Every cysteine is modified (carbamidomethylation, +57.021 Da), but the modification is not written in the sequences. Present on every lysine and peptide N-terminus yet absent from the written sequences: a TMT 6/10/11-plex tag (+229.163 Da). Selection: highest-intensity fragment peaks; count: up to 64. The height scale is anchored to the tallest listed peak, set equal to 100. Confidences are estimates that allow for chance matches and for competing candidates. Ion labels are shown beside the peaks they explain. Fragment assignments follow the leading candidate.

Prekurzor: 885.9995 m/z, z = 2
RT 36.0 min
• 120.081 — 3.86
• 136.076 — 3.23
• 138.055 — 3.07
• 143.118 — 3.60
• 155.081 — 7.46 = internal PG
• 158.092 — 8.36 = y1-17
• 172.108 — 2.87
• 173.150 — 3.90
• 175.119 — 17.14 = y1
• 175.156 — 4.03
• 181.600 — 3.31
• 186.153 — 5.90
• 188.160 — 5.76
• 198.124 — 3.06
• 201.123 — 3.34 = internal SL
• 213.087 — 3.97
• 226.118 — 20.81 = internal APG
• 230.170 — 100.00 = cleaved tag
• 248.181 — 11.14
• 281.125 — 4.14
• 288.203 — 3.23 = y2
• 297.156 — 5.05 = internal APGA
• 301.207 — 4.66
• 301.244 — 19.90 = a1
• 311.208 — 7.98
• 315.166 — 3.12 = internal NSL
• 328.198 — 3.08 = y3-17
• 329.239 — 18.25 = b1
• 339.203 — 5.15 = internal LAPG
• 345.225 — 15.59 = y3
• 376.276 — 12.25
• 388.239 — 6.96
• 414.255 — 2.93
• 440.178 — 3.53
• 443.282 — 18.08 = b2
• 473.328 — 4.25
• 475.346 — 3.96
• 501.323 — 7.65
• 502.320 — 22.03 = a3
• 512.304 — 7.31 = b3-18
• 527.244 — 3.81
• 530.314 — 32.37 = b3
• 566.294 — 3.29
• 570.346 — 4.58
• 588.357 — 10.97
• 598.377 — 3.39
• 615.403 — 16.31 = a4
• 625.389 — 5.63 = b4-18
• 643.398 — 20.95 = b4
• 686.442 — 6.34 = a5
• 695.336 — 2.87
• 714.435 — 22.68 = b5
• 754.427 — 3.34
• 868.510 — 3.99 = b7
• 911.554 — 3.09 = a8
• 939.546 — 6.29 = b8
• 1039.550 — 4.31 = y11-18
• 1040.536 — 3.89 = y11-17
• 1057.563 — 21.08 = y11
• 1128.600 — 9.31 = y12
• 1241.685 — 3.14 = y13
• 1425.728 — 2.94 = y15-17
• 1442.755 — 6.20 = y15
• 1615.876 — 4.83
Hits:
1. VNSLAPGAISGTEGLR [99%]
Mods: only the fixed ones | Chemical formula: C73[13C]4H132N21[15N]O25 | Monoisotopic mass: 1769.9839 Da | Intensity explained: 74% | Cleavages seen: 10 of 15 | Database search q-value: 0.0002 | Precursor neutral mass: 1769.984 Da

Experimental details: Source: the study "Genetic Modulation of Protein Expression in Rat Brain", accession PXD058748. Taxonomy: Rattus norvegicus. Conditions of this sample: material: whole brain. Proteolysis: trypsin. Instrument and fragmentation method: Orbitrap Fusion, HCD.